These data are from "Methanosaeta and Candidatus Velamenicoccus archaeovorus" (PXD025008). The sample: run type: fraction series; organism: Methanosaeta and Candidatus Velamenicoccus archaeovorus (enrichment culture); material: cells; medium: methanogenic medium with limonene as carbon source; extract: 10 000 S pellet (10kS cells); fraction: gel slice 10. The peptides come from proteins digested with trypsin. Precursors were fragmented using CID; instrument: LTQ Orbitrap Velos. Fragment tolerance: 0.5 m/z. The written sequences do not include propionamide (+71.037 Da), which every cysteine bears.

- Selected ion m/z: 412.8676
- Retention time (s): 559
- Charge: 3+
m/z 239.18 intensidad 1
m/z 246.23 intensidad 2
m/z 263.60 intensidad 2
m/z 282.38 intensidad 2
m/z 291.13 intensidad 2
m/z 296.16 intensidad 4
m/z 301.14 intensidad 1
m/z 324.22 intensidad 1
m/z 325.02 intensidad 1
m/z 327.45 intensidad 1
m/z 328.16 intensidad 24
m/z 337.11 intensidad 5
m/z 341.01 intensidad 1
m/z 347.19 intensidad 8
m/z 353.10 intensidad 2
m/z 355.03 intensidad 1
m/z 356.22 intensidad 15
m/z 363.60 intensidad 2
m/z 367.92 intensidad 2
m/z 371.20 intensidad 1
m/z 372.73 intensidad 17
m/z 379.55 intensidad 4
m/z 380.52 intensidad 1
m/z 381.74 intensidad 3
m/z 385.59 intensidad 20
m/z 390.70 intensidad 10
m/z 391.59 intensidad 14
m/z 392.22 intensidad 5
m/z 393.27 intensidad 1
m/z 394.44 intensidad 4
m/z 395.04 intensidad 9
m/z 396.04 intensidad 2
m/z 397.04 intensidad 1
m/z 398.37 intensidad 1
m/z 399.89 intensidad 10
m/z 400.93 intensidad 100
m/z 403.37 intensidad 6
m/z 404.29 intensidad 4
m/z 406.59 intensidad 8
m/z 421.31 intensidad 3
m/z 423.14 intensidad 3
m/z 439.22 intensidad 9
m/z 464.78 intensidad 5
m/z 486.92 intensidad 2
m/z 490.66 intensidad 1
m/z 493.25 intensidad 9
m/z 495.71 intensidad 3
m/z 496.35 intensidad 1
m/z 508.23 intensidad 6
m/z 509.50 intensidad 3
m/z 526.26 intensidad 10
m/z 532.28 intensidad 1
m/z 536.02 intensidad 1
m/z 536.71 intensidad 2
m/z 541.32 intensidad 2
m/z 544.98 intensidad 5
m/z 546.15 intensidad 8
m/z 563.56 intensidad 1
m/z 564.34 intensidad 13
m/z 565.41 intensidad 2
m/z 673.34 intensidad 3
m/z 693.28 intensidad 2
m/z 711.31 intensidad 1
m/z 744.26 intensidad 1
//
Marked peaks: 291.13 y3 +GSK | 392.22 y4 +T | 493.25 y5 +T | 564.34 y6 +A | 356.22 y7 2+ +M[Oxidation] | 399.89 y8 2+ +S | 439.22 b4 | 526.26 b5 +S | 673.34 b6 +M[Oxidation] | 337.11 b6 2+ | 372.73 b7 2+ +A | 423.14 b8 2+ +T | 546.15 b11 2+ +TGS | 693.28 y7-H2O | 390.70 y8-H2O 2+ | 421.31 b4-H2O | 508.23 b5-H2O | 328.16 b6-H2O 2+ | 393.27 y4 isotope | 565.41 y6 isotope
Interpretation: HTSLSM[Oxidation]ATTGSK (confidence 0.99)
Modified residues: oxidation on M6; Elemental formula: C49H85N15O20S; Share of listed intensity explained: 40%; Bond coverage: 7 of 11; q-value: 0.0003; Neutral mass: 1235.581 Da; Order taken from the database: H1-L4, G10-S11